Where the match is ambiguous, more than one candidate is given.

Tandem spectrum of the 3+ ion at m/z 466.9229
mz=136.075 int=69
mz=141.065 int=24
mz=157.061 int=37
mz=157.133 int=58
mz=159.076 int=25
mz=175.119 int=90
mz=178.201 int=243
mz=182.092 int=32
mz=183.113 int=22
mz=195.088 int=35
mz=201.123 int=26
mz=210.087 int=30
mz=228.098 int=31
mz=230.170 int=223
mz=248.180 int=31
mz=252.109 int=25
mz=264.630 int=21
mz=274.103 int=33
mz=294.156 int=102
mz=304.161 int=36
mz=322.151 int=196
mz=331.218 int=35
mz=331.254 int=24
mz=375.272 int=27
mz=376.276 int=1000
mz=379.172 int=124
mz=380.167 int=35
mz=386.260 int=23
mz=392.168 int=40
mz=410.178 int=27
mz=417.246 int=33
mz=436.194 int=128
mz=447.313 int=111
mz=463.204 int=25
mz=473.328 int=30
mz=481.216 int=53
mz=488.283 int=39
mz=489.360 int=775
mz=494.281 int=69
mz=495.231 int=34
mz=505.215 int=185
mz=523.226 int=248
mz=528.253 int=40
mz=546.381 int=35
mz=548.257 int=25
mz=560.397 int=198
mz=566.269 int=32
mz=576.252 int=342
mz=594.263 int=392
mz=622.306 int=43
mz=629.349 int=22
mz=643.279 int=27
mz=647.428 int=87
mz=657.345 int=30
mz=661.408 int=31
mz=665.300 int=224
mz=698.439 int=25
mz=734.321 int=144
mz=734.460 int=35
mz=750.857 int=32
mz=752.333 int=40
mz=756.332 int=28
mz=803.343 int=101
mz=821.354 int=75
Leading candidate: (ac)-AAHGGSAASSALK(tmt)
Chance of being right: 99%
Chemical formula: C56[13C]4H100N17[15N]O20
Theoretical neutral mass: 1397.7466 Da
Matched intensity: 73%
Bond coverage: 10 of 12
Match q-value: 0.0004
Measured neutral mass: 1397.747 Da
Assigned peaks:
mz=136.075 int=69 n/a
mz=141.065 int=24 SA-H2O internal
mz=157.061 int=37 n/a
mz=157.133 int=58 n/a
mz=159.076 int=25 SA internal
mz=175.119 int=90 n/a
mz=178.201 int=243 n/a
mz=182.092 int=32 n/a
mz=183.113 int=22 n/a
mz=195.088 int=35 HG internal
mz=201.123 int=26 n/a
mz=210.087 int=30 n/a
mz=228.098 int=31 n/a
mz=230.170 int=223 whole tag
mz=248.180 int=31 n/a
mz=252.109 int=25 HGG internal
mz=264.630 int=21 n/a
mz=274.103 int=33 n/a
mz=294.156 int=102 a3
mz=304.161 int=36 n/a
mz=322.151 int=196 b3
mz=331.218 int=35 n/a
mz=331.254 int=24 n/a
mz=375.272 int=27 n/a
mz=376.276 int=1000 y1
mz=379.172 int=124 b4
mz=380.167 int=35 n/a
mz=386.260 int=23 n/a
mz=392.168 int=40 n/a
mz=410.178 int=27 n/a
mz=417.246 int=33 n/a
mz=436.194 int=128 b5
mz=447.313 int=111 n/a
mz=463.204 int=25 n/a
mz=473.328 int=30 n/a
mz=481.216 int=53 n/a
mz=488.283 int=39 n/a
mz=489.360 int=775 y2
mz=494.281 int=69 n/a
mz=495.231 int=34 a6
mz=505.215 int=185 b6-H2O
mz=523.226 int=248 b6
mz=528.253 int=40 n/a
mz=546.381 int=35 n/a
mz=548.257 int=25 n/a
mz=560.397 int=198 y3
mz=566.269 int=32 a7
mz=576.252 int=342 b7-H2O
mz=594.263 int=392 b7
mz=622.306 int=43 n/a
mz=629.349 int=22 n/a
mz=643.279 int=27 n/a
mz=647.428 int=87 y4
mz=657.345 int=30 n/a
mz=661.408 int=31 n/a
mz=665.300 int=224 b8
mz=698.439 int=25 n/a
mz=734.321 int=144 b9-H2O
mz=734.460 int=35 y5
mz=750.857 int=32 n/a
mz=752.333 int=40 b9
mz=756.332 int=28 n/a
mz=803.343 int=101 n/a
mz=821.354 int=75 b10-H2O

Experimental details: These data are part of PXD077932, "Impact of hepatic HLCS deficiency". The biological source of the sample is Mus musculus. Peptides were produced with trypsin as the protease. Spectra were recorded on Orbitrap Fusion Lumos using HCD fragmentation.